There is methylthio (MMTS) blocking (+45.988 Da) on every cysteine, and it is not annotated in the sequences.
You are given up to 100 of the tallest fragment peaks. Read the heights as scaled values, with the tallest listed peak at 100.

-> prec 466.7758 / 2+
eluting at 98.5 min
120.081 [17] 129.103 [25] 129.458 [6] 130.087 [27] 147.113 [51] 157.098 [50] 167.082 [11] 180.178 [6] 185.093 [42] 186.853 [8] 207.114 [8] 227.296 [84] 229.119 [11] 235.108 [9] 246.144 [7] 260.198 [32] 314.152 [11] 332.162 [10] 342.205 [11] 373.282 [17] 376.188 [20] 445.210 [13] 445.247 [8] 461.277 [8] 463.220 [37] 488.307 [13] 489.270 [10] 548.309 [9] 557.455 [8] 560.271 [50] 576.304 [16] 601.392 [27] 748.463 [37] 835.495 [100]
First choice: PSFLDILK, 0.99
Mods: none | Error: -0.9 ppm | Matched intensity: 79% | Protein: Serine/threonine-protein kinase VIK (VIK, Q9XI87) | Position in protein: 411-418
Assigned peaks: y(1) = 147.113; y(2) = 260.198; y(3) = 373.282; y(4) = 488.307; y(5) = 601.392; y(6) = 748.463; y(7) = 835.495; b(2) = 185.093; b(3) = 332.162; b(4) = 445.247; b(5) = 560.271; y(1)-H2O = 129.103; y(1)-NH3 = 130.087; b(2)-H2O = 167.082; b(3)-H2O = 314.152; a(2) = 157.098; SF-CO internal = 207.114; LD internal = 229.119; SF internal = 235.108; LDI internal = 342.205; FLD internal = 376.188; SFLD internal = 463.220; FLDI internal = 489.270; imm F = 120.081

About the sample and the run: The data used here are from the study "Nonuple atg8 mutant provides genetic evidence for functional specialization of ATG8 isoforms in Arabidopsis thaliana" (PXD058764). The sample analysed here came from Arabidopsis thaliana. Sample conditions: strain: Col-0; material: seedlings, 7-day-old; extract: streptavidin pull-down of biotinylated proteins, on-bead trypsin digest. The peptides result from digestion with trypsin. MS instrument: Orbitrap Exploris 480 | fragmentation: HCD.